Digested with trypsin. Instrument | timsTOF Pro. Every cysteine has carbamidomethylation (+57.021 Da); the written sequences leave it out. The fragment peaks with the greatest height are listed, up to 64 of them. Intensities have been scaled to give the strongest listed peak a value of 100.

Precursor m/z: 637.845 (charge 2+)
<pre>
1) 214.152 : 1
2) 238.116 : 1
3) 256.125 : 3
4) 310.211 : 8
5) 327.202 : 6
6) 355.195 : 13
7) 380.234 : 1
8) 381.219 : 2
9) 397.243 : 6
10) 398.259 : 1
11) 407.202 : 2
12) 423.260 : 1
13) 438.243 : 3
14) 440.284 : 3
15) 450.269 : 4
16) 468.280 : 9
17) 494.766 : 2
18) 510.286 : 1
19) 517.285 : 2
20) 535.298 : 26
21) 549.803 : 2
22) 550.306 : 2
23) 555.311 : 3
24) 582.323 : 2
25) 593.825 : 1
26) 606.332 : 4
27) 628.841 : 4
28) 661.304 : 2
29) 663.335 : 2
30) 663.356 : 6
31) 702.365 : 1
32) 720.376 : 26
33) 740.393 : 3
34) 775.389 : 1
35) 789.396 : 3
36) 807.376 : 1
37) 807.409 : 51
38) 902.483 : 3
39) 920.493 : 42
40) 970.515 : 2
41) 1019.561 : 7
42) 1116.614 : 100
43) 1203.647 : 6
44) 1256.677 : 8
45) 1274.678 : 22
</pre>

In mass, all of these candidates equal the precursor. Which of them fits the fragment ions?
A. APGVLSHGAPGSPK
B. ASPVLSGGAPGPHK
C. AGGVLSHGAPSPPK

ASPVLSGGAPGPHK, listed as B. Matched b and y ions: 1 for A, 17 for B and 1 for C.

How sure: 99%
Assignments: 381.219 is y3+; 438.243 is y4+; 535.298 is y5+; 606.332 is y6+; 663.356 is y7+; 720.376 is y8+; 807.409 is y9+; 920.493 is y10+; 1019.561 is y11+; 510.286 is y11++; 1116.614 is y12+; 1203.647 is y13+; 256.125 is b3+; 355.195 is b4+; 468.280 is b5+; 555.311 is b6+; 740.393 is b9+; 789.396 is y9-H2O+; 902.483 is y10-H2O+; 549.803 is y12-H2O++; 238.116 is b3-H2O+; 450.269 is b5-H2O+; 327.202 is a4+; 440.284 is a5+; 628.841 is p-H2O++; 1274.678 is p+; 310.211 is int PVL; 397.243 is int SPVL; 550.306 is y12-H2O++ isotope